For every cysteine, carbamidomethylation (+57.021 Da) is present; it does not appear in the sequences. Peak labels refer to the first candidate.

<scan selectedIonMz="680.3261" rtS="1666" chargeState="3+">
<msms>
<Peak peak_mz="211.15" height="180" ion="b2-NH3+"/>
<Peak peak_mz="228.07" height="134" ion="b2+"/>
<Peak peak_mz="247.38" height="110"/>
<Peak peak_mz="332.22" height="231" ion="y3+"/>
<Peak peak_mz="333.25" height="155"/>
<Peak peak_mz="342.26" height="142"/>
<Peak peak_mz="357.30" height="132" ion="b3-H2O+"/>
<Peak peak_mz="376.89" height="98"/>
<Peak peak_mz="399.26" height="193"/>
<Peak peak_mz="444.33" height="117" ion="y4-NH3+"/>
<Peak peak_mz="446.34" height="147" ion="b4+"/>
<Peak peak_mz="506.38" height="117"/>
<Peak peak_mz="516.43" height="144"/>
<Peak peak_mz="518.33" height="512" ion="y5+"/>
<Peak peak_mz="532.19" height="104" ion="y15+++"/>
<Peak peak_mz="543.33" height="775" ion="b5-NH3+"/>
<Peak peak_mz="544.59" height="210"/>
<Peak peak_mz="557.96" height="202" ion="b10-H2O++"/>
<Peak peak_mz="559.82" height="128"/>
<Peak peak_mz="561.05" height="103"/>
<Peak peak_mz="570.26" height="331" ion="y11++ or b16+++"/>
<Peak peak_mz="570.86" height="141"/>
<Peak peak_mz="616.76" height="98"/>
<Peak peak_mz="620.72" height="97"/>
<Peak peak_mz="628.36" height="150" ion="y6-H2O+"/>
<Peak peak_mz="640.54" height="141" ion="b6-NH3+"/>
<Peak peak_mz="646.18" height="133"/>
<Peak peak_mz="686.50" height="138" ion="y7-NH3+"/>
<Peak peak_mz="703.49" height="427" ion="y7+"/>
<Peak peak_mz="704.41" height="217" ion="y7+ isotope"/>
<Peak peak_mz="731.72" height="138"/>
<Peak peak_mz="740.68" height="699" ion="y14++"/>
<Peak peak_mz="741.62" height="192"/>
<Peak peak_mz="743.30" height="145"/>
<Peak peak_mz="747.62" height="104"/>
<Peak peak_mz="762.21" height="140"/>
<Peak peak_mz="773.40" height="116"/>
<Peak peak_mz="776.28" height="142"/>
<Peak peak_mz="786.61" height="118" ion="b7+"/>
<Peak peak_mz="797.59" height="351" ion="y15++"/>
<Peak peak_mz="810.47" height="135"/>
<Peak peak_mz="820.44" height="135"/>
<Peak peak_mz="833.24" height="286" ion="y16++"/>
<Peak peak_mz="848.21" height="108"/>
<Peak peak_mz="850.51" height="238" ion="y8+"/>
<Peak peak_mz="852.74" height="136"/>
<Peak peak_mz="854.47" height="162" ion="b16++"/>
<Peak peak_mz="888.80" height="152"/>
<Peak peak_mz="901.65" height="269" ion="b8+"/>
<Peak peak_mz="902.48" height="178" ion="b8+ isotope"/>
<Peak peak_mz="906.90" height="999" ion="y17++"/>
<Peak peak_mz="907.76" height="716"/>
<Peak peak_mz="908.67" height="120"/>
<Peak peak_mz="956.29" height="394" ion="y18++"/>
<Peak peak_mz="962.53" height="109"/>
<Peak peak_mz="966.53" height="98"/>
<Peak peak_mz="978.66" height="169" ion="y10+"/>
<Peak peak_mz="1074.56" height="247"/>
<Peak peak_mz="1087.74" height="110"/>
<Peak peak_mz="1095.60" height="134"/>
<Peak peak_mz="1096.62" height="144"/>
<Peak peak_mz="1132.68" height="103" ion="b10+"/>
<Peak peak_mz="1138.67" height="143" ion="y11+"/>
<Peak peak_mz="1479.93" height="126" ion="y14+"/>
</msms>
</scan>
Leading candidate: KVFANPEDCAGFGKGENAK
Certainty: very strong
Competing matches: none close
PTMs: only the fixed ones; Formula: C88H135N25O29S; Calculated monoisotopic mass: 2037.9578 Da; Error: -0.7 ppm; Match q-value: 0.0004

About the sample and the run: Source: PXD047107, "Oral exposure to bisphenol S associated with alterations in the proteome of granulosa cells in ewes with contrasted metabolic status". The sample was sourced from Ovis aries. Recorded for this sample: strain: Ile-de-France; material: granulosa cells from preovulatory follicles; fraction: gel band 4. The proteins underwent trypsin digestion. MS/MS acquired on LTQ Orbitrap Velos. Fragments were measured at unit resolution, so match them within 0.5 m/z.